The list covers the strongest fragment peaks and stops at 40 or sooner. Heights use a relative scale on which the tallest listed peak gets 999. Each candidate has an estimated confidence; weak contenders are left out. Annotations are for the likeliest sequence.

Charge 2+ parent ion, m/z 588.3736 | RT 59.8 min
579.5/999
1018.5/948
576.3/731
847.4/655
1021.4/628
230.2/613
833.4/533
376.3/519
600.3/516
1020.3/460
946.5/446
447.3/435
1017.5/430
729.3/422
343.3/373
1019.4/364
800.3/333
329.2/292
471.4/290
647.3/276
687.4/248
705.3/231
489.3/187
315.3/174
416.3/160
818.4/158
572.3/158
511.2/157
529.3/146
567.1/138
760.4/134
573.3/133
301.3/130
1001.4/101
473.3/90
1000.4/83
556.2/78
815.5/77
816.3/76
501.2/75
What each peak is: 376.3 y1 +K(+229.16), 447.3 y2 +A, 576.3 y3 +E, 647.3 y4 +A, 760.4 y5 +L, 847.4 y6 +S, 329.2 b1 +(+229.16)-V, 416.3 b2 +S, 529.3 b3 +L, 600.3 b4 +A, 729.3 b5 +E, 800.3 b6 +A, 315.3 y4-H2O++, 511.2 b3-H2O, 301.3 a1, 501.2 a3, 572.3 a4, 579.5 precursor-H2O++
Peptide: (+229.16)-VSLAEAK(+229.16)
Conf.: confident, 99%
Calculated monoisotopic mass: 1174.7327 Da | Cleavages seen: 6 of 6 | Protein: Divergent protein kinase domain 1B (Dipk1b, Q99ML4) | Species: Mus musculus | Observed mass: 1174.733 Da | Stretches of unproven order: none

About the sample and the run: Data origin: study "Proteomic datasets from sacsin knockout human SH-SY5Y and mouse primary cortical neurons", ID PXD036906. In terms of species, the sample is from Mus musculus. For digestion, trypsin was used. The method of fragmentation was CID. MS2 resolution: low (0.5 m/z tolerance).